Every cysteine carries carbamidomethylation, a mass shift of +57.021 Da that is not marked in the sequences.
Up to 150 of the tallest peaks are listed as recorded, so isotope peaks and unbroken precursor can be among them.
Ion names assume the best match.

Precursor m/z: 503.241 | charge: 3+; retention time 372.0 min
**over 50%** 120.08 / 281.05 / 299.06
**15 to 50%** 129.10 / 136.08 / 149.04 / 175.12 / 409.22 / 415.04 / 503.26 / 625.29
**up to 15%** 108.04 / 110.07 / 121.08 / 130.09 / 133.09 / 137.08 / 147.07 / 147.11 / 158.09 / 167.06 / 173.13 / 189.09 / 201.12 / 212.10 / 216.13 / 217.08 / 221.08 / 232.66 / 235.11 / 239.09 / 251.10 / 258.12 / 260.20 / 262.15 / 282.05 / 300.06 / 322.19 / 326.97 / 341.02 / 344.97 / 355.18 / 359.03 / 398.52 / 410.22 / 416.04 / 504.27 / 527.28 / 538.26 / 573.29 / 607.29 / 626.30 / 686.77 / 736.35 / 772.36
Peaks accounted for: 120.08 imm(F) | 625.29 y5 | 136.08 imm(Y) | 175.12 y1 | 409.22 y3 | 626.30 y5+i | 538.26 y4 | 573.29 b5 | 262.15 y2 | 216.13 b2 | 217.08 internal SE | 736.35 b6 | 772.36 y6 | 158.09 y1-NH3 | 189.09 internal SE-CO | 410.22 y3+i | 121.08 imm(F)+i | 607.29 y5-H2O | 235.11 internal FS | 137.08 imm(Y)+i
Candidate: SKIEDYFSEFSR
Est. probability: 99%
Other possibilities: none
PTMs: none | Chemical formula: C68H98N16O23 | Calculated monoisotopic mass: 1506.6991 Da | Intensity explained: 40% | Cleavages seen: 8 of 11 | From protein: Guanine nucleotide-binding protein G(s) subunit alpha (TRIADDRAFT_35829, B3RVD7) | Protein positions: 286-297

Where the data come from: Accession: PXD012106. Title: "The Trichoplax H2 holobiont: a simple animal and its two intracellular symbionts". The sample was prepared from Trichoplax sp. H2. Metaproteomics of whole Trichoplax H2 animals hosting two intracellular bacterial symbionts. Pooled samples of 10 or 30 individuals were analysed to characterise symbiont physiology. No experimental contrast between conditions is designed. Sample conditions: material: whole animals. The digest was prepared with trypsin. Recorded with HCD fragmentation (instrument: Q Exactive).